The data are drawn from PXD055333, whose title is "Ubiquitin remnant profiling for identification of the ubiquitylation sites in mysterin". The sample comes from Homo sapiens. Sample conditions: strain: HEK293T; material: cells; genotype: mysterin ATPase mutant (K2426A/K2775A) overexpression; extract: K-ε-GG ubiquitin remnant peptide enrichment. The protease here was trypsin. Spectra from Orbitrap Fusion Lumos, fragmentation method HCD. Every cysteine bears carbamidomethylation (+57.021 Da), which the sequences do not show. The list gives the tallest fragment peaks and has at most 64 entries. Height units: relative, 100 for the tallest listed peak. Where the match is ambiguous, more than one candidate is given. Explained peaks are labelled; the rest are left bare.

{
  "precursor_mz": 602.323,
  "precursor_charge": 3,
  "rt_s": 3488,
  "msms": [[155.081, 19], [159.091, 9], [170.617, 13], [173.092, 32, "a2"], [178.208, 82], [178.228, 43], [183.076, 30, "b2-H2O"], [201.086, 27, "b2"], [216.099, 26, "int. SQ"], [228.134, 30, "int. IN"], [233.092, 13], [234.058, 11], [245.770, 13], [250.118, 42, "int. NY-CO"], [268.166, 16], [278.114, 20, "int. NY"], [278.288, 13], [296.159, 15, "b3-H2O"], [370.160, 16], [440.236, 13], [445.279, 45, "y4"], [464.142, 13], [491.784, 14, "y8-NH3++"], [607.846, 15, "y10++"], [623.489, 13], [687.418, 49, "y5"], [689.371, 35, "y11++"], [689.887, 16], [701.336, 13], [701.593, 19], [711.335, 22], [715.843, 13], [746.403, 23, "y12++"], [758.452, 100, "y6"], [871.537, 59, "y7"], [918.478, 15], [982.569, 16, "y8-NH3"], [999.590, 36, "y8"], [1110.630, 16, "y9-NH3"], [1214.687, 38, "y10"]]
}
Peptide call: EAINYSQQLAK(gg)ANLK
Certainty: 90%
Also possible: EAINYSQQLAKANLK(gg) (10%)
Localization is not certain.
PTMs: a diglycine remnant of ubiquitin on K11
Elemental formula: C78H129N23O26
Calculated mass: 1803.9479 Da
Matched intensity: 64%
Bond coverage: 9 of 14
Protein's organism: Homo sapiens
Residues whose order the peaks leave open: E1-A2, S6-Q7, A12-K15